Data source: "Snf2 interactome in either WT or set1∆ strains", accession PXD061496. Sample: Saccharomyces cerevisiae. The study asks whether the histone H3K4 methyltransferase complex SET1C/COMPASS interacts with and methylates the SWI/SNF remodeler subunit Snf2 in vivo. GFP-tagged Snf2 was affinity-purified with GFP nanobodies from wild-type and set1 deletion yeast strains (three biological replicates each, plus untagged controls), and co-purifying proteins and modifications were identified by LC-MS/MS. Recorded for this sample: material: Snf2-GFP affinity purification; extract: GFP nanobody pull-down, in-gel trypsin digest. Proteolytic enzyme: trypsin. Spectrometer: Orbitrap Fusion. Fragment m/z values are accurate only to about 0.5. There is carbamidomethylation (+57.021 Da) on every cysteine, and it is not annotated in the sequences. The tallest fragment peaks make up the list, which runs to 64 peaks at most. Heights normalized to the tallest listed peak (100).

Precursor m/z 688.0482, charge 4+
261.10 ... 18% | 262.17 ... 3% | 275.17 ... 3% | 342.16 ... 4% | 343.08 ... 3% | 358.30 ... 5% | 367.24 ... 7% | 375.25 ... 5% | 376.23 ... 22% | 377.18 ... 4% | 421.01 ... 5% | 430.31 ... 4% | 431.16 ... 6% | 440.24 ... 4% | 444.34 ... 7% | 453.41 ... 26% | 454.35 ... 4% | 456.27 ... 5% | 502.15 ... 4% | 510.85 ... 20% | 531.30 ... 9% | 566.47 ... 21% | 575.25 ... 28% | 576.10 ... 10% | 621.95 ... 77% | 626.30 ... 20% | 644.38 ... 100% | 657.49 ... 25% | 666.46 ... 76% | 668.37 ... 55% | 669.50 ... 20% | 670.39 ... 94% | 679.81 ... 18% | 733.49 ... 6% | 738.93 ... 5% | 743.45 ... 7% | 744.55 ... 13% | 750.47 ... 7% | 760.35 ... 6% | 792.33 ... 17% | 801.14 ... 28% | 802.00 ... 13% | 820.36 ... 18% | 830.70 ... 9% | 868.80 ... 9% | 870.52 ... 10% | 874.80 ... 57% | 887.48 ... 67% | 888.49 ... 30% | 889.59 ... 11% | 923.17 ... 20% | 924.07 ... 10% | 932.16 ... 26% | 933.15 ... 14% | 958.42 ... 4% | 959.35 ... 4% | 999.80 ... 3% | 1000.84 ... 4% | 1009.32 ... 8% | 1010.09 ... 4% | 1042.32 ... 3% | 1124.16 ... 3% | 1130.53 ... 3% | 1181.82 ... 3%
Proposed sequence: KYDEITHPPSTTDDEN[Deamidated]GDKNDN[Deamidated]GGK (0.80); or KYDEITHPPSTTDDEN[Deamidated]GDKN[Deamidated]DNGGK (0.15)
These differ only in where the modification sits.
Species: Saccharomyces cerevisiae; Measured neutral mass: 2748.164 Da
Fragment matches for the first candidate:
261.10	y3
275.17	b2-NH3
376.23	y4
377.18	y4 iso1
453.41	y9++
510.85	y10++
575.25	y11++
621.95	y18+++
743.45	b13++
750.47	b6
801.14	b14++
820.36	y23+++
830.70	b22+++
870.52	b7-NH3
874.80	y24+++
887.48	b7
888.49	b7 iso1
923.17	b16++ or y18-H2O++
932.16	y18++
1009.32	b18++